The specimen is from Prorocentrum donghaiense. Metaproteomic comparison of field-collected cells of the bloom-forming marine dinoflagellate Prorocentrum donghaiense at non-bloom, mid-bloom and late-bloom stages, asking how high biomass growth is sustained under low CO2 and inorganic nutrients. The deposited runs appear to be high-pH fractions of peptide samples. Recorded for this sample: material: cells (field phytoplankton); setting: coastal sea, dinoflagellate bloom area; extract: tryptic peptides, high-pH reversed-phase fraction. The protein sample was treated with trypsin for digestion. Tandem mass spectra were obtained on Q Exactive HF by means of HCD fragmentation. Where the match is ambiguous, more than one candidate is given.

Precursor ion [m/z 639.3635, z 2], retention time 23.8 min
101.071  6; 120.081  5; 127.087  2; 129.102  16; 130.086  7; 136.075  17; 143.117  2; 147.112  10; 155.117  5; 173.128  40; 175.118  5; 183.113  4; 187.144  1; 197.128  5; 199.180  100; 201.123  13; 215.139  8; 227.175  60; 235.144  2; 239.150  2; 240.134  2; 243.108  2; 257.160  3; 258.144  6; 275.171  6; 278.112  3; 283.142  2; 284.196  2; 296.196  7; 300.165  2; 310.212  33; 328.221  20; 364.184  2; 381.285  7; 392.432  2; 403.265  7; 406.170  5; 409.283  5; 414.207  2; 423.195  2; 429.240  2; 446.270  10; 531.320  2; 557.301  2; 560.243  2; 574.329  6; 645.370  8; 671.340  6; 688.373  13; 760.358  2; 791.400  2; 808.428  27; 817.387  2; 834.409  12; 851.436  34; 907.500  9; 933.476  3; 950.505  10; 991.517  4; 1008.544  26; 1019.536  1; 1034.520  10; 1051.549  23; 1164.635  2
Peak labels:
  101.07 Imm-Q
  129.10 y1-H2O
  130.09 y1-NH3
  136.08 Imm-Y
  147.11 y1
  173.13 int. TV-CO
  183.11 int. TV-H2O
  187.14 int. LT-CO
  197.13 int. LT-H2O
  199.18 a2
  201.12 int. TV
  215.14 int. LT
  227.18 b2
  243.11 int. NQ
  257.16 y2-H2O
  258.14 y2-NH3
  275.17 y2
  278.11 int. YN
  300.17 int. QK(carb)
  310.21 b3-H2O
  328.22 b3
  364.18 int. TVY
  406.17 int. YNQ
  409.28 b4-H2O
  414.21 int. NQK(carb)
  429.24 y3-NH3
  446.27 y3
  557.30 y4-NH3
  574.33 y4
  671.34 y5-NH3
  688.37 y5
  834.41 y6-NH3
  851.44 y6
  933.48 y7-NH3
  950.51 y7
  1034.52 y8-NH3
  1051.55 y8
  1164.64 y9
Candidate sequences:
* ILTVYNQK(carb)QK	90%
Mods: carbamylation on K8; Chemical formula: C57H96N16O17; Precursor error: -1.2 ppm; Observed mass: 1276.712 Da